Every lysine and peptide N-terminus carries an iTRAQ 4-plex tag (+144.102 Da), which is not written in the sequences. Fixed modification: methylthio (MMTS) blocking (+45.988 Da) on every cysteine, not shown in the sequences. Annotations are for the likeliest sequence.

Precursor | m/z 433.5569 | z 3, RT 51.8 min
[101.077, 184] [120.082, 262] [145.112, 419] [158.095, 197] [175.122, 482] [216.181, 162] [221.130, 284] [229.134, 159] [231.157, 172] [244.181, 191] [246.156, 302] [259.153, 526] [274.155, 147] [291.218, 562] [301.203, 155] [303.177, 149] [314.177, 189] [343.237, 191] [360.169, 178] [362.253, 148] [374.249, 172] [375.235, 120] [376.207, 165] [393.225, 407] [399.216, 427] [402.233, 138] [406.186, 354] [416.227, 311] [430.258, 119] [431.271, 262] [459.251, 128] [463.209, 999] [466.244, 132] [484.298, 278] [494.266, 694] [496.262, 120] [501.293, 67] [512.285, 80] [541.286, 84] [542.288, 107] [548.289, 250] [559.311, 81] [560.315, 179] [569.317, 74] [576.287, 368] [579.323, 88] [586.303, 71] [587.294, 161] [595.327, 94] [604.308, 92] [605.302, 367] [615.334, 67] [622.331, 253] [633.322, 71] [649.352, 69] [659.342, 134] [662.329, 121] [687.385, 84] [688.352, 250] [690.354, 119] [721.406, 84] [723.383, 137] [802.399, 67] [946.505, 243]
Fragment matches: y(1) +R at 175.122, y(2) +A at 246.156, y(3) +F at 393.225, y(4) +T at 494.266, y(5) +Q at 622.331, y(6) +T at 723.383, b(1) +N at 259.153, b(2) +M(+15.99) at 406.186, b(3) +G at 463.209, b(4) +L at 576.287, y(1)-NH3 at 158.095, y(2)-NH3 at 229.134, y(5)-NH3 at 605.302, b(5)-H2O at 659.342, a(1) at 231.157, immonium F at 120.082
Top candidate: NM(+15.99)GLTQTFAR
Est. probability: 99%
Mods: oxidation on M2; Error: -6.3 ppm; Intensity explained: 42%; Bonds covered: 9 of 9; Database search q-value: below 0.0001; Source protein: Probable inorganic carbon transporter subunit DabA (dabA, B5ERS0); Location: 505-514; Order taken from the database: none

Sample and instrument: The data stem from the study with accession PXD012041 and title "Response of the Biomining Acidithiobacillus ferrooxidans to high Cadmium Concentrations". Taxon: Acidithiobacillus ferrooxidans ATCC 53993. Sample conditions: strain: ATCC 53993; material: cells; itraq mix: control (114), adapted to 100 mM CdSO4 (115), 60 min shock in 75 mM CdSO4 (116). The digest was prepared with trypsin. Instrument used: TripleTOF 5600.